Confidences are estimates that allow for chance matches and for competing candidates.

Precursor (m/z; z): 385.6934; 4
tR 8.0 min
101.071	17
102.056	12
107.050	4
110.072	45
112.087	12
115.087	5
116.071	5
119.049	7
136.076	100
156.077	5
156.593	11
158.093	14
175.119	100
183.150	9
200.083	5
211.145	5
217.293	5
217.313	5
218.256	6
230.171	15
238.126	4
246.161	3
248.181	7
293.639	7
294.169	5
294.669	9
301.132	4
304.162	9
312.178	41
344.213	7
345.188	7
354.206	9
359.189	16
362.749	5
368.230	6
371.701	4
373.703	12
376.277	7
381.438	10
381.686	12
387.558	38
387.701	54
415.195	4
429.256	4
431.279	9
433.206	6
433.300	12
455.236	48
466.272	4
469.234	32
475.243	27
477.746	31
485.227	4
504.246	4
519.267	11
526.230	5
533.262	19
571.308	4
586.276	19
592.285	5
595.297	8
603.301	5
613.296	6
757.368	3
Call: (tmt)-SRDEGYQYHR (prob. 99%)
PTMs: a TMT 6/10/11-plex tag on the N-terminus
Elemental formula: C63[13C]4H99N20[15N]O21
Theoretical neutral mass: 1538.7429 Da
Mass error: +1.0 ppm
Share of listed intensity explained: 64%
Bond coverage: 7 of 9
Source protein: ubiquitinyl hydrolase 1 (Otud4, A0ABK0LA32)
Position in protein: 1072-1081
Measured neutral mass: 1538.744 Da
Peak identities:
101.07 → Imm-Q
102.06 → Imm-E
110.07 → Imm-H
112.09 → Imm-R-NH3
136.08 → Imm-Y
156.59 → y2++
158.09 → y1-NH3
175.12 → y1
230.17 → tag ion
238.13 → y3++
293.64 → y4-NH3++
294.17 → y2-H2O
294.67 → b3++
301.13 → internal-YH
312.18 → y2
359.19 → b4++
381.44 → precursor-NH3++++
381.69 → precursor-NH3++++ 13C
387.70 → b5++
469.23 → b6++
475.24 → y3
533.26 → b7++
571.31 → b3-NH3
586.28 → y4-NH3
603.30 → y4
757.37 → b5-NH3

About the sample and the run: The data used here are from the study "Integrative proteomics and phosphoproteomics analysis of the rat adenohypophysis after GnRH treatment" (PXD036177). Origin (species): Rattus norvegicus. Recorded for this sample: material: adenohypophysis; multiplexed conditions: negative control and GnRH (gonadorelin) treated. Protease used: trypsin. The mass spectrometer used was Q Exactive HF, with HCD as the fragmentation method.